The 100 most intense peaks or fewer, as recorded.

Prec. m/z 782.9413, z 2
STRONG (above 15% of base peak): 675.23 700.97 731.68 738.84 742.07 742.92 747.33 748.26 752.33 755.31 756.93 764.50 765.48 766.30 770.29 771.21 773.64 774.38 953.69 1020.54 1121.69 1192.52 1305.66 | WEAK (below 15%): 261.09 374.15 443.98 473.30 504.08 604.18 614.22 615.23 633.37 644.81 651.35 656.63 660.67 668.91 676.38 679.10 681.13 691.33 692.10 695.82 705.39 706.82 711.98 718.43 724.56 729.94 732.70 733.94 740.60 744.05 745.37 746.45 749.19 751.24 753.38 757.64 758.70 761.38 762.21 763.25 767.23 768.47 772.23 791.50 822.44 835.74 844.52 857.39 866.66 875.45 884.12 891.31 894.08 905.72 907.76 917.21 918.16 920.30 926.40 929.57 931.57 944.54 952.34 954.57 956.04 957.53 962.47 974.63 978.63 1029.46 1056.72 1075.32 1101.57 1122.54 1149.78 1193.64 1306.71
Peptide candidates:
  C(+57.02)VLAFNSLLTVLSK (0.99)
Modified residues: carbamidomethylation on C1
Formula: C71H121N17O20S
Mass error: -0.9 ppm
Matched intensity: 14%
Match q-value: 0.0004
Neutral mass: 1563.868 Da
Marked peaks: 443.98 is b4, 705.39 is b6, 957.53 is y9-NH3, 974.63 is y9, 1101.57 is b10-H2O, 1121.69 is y10, 1122.54 is y10 13C, 1192.52 is y11, 1193.64 is y11 13C, 1305.66 is y12, 1306.71 is y12 13C

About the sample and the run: Proteins were cut into peptides with trypsin. These are CID spectra. Fragment masses are of low resolution, good to about 0.5 m/z.